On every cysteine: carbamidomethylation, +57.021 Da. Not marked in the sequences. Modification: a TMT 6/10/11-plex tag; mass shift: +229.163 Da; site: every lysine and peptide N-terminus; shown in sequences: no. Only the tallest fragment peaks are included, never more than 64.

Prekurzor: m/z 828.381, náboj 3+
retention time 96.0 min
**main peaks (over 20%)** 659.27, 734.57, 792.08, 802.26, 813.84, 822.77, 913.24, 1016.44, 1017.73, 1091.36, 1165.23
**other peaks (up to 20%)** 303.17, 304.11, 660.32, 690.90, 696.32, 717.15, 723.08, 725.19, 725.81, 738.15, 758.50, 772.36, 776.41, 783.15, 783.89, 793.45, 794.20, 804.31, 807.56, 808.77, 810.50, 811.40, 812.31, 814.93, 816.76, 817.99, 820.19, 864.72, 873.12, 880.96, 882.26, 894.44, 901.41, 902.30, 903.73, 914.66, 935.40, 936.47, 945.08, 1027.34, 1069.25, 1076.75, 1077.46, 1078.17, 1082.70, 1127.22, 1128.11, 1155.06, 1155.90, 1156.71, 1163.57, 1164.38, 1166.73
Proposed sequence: no confident match

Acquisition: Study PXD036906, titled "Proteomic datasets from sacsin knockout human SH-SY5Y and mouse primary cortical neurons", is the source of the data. The sample analysed here came from Mus musculus. Proteolysis was carried out with trypsin. For these spectra the fragmentation method was CID. Fragments were measured at unit resolution, so match them within 0.5 m/z.